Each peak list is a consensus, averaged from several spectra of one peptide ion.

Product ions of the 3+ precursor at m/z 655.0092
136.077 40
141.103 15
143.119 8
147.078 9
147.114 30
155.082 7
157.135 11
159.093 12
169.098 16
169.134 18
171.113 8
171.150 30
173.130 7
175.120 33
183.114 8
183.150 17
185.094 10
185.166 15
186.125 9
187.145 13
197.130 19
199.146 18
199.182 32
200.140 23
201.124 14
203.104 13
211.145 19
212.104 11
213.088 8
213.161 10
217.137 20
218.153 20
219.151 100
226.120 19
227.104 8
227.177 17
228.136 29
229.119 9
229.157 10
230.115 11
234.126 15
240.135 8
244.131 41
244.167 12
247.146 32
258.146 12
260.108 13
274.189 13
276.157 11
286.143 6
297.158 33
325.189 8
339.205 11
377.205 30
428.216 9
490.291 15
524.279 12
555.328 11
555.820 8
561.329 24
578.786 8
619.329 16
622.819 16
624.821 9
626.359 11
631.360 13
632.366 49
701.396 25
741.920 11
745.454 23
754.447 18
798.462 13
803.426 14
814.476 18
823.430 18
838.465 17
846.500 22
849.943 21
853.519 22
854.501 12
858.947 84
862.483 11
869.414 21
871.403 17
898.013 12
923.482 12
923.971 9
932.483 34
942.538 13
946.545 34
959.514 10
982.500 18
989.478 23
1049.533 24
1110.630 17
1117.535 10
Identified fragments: y1 at 147.114, a2 at 219.151, b2 at 247.146, y2-H2O at 258.146, y2 at 276.157, y3 at 377.205, y4 at 490.291, y5 at 561.329, y6 at 632.366, y7 at 745.454, y15^2 at 823.430, y8 at 846.500, y16-H2O^2 at 849.943, y16^2 at 858.947, y17-H2O^2 at 923.482, y17-NH3^2 at 923.971, y17^2 at 932.483, b9 at 989.478, b10 at 1117.535
Peptide matches:
* VFAN[Deamidated]RAEAEQTLAALTEK: 99%
Modifications: deamidation on N4; Calculated monoisotopic mass: 1962.0058 Da; Matched intensity: 32%; Protein's organism: Escherichia coli

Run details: organism=Escherichia coli. Spectra were acquired by HCD fragmentation.